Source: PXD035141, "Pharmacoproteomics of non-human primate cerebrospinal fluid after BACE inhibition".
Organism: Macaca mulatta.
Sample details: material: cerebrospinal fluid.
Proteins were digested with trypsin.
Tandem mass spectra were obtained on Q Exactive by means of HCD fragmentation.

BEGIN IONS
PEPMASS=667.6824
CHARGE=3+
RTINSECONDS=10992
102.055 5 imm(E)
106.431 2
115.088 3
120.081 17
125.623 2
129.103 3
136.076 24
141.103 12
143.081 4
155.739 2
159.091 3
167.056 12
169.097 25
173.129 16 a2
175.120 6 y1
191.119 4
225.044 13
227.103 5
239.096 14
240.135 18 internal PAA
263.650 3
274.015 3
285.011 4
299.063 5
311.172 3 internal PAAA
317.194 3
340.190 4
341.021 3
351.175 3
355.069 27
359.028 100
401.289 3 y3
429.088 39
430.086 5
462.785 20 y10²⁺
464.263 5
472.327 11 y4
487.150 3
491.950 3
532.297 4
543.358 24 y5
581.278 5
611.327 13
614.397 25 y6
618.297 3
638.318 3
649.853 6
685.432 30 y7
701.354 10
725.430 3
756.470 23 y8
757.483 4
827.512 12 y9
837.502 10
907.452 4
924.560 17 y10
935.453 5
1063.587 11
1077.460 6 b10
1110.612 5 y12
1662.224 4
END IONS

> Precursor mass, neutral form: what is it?
From (m/z − 1.00728) × 3 we get 2000.025 Da.

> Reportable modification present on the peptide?
Yes, oxidation on M6.

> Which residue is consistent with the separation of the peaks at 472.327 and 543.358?
A residue mass of 71.037, that of alanine (A), matches the observed gap of 71.031.

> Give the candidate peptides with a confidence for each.
SLTEEM[+15.9949]ALGEPAAAAAALLR
Conf.: confident, 99%
Other possibilities: n/a

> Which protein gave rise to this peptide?
Dickkopf-related protein 3 (DKK3, F6WNA0), residues 327 to 346 (shared; other genes: 1).

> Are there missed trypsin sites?
None.